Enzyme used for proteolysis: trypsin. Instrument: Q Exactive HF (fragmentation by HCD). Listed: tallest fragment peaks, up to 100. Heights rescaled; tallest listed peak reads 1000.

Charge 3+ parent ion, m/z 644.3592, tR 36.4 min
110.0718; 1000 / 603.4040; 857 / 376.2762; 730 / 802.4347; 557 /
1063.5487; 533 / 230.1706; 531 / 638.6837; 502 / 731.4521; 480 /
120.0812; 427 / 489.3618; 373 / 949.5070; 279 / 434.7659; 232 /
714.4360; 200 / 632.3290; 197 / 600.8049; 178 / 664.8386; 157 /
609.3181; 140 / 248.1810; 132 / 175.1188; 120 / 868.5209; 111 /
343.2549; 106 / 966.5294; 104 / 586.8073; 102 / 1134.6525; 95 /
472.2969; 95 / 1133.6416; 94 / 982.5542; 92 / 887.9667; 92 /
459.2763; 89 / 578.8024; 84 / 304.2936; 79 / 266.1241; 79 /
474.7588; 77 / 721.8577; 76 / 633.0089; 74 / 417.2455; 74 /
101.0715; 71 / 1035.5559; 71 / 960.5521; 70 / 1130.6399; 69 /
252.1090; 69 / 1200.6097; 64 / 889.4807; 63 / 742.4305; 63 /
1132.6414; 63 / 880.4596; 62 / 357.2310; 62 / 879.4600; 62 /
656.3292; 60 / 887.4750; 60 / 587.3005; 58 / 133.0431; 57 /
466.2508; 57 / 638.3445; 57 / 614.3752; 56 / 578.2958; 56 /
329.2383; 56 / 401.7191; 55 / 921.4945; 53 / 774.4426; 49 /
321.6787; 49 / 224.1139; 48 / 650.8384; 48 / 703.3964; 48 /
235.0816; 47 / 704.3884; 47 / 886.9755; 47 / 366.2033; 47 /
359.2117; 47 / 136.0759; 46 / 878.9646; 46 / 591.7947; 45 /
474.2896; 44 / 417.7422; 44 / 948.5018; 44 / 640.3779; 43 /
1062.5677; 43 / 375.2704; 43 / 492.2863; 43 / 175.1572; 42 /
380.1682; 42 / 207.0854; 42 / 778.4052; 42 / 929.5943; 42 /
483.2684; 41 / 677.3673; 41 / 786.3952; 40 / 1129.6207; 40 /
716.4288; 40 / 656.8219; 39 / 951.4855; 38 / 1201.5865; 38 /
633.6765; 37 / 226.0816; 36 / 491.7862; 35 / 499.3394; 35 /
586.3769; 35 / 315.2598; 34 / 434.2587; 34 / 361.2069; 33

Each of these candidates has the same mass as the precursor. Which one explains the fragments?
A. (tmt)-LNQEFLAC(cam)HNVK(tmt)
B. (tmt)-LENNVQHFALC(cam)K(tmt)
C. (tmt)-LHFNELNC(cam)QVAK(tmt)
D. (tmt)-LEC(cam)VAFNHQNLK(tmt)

Candidate D: (tmt)-LEC(cam)VAFNHQNLK(tmt).

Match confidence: very high, 99%
Annotation: 101.0715 imm Q, 110.0718 imm H, 120.0812 imm F, 133.0431 imm C(cam), 224.1139 int NH-CO, 230.1706 tag ion, 252.1090 int NH, 266.1241 int HQ, 315.2598 a1, 343.2549 b1, 376.2762 y1, 380.1682 int NHQ, 434.7659 y5^2+, 472.2969 b2, 483.2684 y6-NH3^2+, 489.3618 y2, 491.7862 y6^2+, 492.2863 y6^2+ isotope, 586.3769 y3-NH3, 591.7947 b8-H2O^2+, 600.8049 b8^2+, 603.4040 y3, 632.3290 b3, 638.6837 parent-NH3^3+, 656.3292 b9-NH3^2+, 664.8386 b9^2+, 714.4360 y4-NH3, 721.8577 b10^2+, 774.4426 a5, 778.4052 b11^2+, 786.3952 y11-NH3^2+, 802.4347 b5, 868.5209 y5, 949.5070 b6, 982.5542 y6, 1035.5559 a7, 1063.5487 b7, 1129.6207 y7, 1200.6097 b8